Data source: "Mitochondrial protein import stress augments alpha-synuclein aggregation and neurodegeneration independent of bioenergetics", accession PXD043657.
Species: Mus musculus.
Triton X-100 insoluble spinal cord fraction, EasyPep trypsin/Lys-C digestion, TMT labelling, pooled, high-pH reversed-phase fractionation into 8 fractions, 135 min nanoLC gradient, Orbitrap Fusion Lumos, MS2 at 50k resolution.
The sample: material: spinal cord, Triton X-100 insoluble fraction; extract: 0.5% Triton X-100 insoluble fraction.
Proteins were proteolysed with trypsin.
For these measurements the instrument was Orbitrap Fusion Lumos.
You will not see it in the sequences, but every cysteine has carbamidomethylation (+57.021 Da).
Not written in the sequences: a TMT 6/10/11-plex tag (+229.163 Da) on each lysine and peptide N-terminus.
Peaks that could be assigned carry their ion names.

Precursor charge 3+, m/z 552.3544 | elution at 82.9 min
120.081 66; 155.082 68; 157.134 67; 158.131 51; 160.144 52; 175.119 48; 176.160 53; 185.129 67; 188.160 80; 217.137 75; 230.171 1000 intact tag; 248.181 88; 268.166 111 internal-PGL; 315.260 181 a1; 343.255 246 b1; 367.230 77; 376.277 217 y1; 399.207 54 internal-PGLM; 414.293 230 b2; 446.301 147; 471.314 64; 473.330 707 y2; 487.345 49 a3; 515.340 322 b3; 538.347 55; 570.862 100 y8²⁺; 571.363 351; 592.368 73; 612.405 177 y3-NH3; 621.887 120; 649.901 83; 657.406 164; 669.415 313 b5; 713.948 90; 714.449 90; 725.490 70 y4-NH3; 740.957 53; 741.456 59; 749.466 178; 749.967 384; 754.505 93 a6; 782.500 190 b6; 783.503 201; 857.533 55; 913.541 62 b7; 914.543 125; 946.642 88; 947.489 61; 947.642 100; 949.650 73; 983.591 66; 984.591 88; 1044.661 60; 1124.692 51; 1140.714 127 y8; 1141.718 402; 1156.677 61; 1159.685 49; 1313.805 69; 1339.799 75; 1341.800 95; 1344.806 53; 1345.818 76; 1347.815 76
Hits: {"LATPGLMIRPK": "99%"}
Molecular formula: C70[13C]8H137N17[15N]2O17S; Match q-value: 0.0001; Source protein: Sodium/potassium-transporting ATPase subunit beta-2 (Atp1b2, P14231); Position in protein: 77-87; Taxon: Mus musculus; Order not fixed by the main ion series: P4-G5, I8-R9